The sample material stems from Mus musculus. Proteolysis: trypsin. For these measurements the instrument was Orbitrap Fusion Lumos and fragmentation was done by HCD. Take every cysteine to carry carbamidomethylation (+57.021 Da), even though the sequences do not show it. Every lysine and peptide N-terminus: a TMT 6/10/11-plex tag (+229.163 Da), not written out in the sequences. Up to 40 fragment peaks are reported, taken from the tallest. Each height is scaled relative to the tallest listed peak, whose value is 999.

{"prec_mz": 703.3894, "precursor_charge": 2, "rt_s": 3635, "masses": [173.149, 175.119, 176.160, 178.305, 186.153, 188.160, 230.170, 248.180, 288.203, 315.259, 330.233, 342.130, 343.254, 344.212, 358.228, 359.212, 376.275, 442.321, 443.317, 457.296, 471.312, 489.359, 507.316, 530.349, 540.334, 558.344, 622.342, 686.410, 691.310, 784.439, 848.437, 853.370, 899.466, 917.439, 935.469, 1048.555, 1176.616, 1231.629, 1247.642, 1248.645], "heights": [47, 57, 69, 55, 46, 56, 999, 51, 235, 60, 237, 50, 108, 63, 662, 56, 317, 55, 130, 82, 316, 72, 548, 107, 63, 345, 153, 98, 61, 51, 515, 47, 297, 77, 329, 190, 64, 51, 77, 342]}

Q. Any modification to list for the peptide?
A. Modifications to report: none.

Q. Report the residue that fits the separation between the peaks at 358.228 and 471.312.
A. The observed gap, 113.084, agrees with the residue mass of leucine or isoleucine (L/I), 113.084.

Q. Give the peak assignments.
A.
230.170: intact tag
330.233: a1
342.130: internal PED
358.228: b1
376.275: y1
443.317: a2
471.312: b2
507.316: y2
530.349: a3
540.334: b3-18
558.344: b3
622.342: y3
784.439: b5
848.437: y5
899.466: b6
935.469: y6
1048.555: y7

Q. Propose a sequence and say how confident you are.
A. QLSPEDMK (high, 99%)

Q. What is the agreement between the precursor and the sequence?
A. m/z (calc) = 703.3917; error = -3.3 ppm.

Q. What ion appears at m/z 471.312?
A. m/z 471.312 corresponds to b2, i.e. the first 2 residues (QL), charge 1+.

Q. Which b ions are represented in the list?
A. b1, b2, b3, b5 and b6.